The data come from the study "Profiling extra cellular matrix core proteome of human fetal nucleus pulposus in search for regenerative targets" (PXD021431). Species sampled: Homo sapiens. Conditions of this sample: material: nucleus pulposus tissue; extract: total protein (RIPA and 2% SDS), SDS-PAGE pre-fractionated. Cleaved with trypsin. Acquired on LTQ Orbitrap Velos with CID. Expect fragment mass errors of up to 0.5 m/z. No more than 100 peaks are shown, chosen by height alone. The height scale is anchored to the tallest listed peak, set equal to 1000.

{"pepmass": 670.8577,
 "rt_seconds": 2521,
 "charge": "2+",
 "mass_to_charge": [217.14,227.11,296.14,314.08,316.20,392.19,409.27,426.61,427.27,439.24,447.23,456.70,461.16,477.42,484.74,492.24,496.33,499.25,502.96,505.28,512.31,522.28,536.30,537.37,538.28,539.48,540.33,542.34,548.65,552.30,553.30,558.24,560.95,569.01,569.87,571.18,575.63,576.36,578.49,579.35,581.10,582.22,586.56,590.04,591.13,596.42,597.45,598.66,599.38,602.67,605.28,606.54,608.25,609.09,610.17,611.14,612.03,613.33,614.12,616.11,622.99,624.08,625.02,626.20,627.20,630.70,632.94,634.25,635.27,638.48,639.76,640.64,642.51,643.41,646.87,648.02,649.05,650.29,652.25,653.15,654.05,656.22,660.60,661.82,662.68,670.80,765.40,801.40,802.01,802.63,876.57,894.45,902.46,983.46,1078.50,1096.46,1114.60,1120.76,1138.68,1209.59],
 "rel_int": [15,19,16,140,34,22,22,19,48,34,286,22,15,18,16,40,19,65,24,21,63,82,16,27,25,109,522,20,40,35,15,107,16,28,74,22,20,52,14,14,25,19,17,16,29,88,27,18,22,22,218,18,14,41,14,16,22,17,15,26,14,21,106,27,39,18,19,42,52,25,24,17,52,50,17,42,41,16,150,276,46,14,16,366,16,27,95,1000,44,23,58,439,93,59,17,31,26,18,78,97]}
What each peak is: 447.23 = y4 | 576.36 = y5 +E | 801.40 = y7 +PQ | 902.46 = y8 +T | 1114.60 = y10 +PD | 439.24 = b4 | 540.33 = b5 +T | 765.40 = b7 +PQ | 894.45 = b8 +E | 1138.68 = b10 +PF | 1209.59 = b11 +A | 558.24 = y5-H2O | 1096.46 = y10-H2O | 522.28 = b5-H2O | 512.31 = a5 | 661.82 = prec-H2O++
Top candidate: ILPDTPQEPFAL, probability 99%
Mods: none | Matched intensity: 52% | Bonds covered: 7 of 11 | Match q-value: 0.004 | Precursor neutral mass: 1339.701 Da | Specificity: one end was not made by the enzyme | Residues whose order the peaks leave open: P3-D4, P6-Q7, P9-F10